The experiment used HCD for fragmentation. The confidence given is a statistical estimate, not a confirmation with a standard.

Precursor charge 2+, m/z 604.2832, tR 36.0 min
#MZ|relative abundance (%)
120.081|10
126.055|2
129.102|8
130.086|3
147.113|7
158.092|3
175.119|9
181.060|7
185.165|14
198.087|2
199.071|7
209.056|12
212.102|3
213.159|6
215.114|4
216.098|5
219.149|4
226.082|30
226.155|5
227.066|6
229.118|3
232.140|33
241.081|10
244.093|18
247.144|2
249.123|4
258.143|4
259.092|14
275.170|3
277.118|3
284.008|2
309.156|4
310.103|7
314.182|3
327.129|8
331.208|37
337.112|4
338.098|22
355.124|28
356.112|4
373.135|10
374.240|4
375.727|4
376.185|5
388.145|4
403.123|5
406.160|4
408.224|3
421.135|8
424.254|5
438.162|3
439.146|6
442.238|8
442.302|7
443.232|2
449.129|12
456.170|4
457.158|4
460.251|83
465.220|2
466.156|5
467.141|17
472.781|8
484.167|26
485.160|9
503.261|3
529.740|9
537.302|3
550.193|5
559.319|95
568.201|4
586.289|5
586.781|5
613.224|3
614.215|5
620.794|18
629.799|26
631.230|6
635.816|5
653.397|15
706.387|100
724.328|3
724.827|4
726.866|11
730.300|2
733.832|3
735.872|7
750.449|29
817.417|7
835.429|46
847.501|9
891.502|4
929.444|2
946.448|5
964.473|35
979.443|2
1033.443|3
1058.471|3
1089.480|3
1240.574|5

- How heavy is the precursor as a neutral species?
  1206.552 Da; that is (m/z − 1.00728) times 2.

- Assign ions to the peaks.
  175.12: y(1); 232.14: y(2); 331.21: y(3); 460.25: y(4); 559.32: y(5); 706.39: y(6); 835.43: y(7); 964.47: y(8); 244.09: b(2); 373.14: b(3); 1033.44: b(9); 158.09: y(1)-NH3; 215.11: y(2)-NH3; 314.18: y(3)-NH3; 442.24: y(4)-H2O; 817.42: y(7)-H2O; 226.08: b(2)-H2O; 227.07: b(2)-NH3; 355.12: b(3)-H2O; 356.11: b(3)-NH3; 484.17: b(4)-H2O; 631.23: b(5)-H2O; 730.30: b(6)-H2O; 216.10: a(2); 219.15: int. FV-CO; 229.12: int. VE; 241.08: int. EE-H2O; 247.14: int. FV; 249.12: int. EF-CO; 259.09: int. EE; 277.12: int. EF; 376.19: int. EFV; 406.16: int. EEF; 120.08: Imm-F

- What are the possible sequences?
  ENEEFVEVGR (high)

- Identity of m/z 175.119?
  It is y(1) at m/z 175.119: the last residue (R), charge 1+.

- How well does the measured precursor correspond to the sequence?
  The calculated m/z is 604.2831, so the error is +0.1 ppm.